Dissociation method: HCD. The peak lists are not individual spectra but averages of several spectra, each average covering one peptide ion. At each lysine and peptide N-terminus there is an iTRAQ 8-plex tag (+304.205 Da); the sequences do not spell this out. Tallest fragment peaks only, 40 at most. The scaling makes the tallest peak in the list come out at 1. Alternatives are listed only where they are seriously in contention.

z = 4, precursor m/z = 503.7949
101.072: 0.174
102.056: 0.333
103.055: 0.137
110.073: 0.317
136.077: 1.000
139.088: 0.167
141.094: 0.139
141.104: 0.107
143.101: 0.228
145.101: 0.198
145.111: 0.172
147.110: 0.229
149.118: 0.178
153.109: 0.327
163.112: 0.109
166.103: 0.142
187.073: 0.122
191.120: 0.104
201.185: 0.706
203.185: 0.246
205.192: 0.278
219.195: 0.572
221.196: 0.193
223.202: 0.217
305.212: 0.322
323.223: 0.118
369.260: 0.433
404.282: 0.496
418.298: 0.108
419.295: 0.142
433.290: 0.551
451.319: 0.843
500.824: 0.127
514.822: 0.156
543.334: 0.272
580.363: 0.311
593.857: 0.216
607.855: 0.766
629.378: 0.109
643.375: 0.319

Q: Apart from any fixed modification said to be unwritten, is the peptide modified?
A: No modifications to list.

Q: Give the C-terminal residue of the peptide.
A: Residue: lysine (K).

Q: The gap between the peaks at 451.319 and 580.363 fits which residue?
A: gap=129.044; residue=glutamate (E); residue mass=129.043

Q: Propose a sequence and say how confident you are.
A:
1. KQYGEAFEK (prob. 99%)

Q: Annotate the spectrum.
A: immonium Q at 101.072, immonium E at 102.056, immonium Y at 136.077, intact tag at 305.212, b1²⁺ at 369.260, b2²⁺ at 433.290, y1 at 451.319, b3²⁺ at 514.822, b4²⁺ at 543.334, y2 at 580.363, b5²⁺ at 607.855, b6²⁺ at 643.375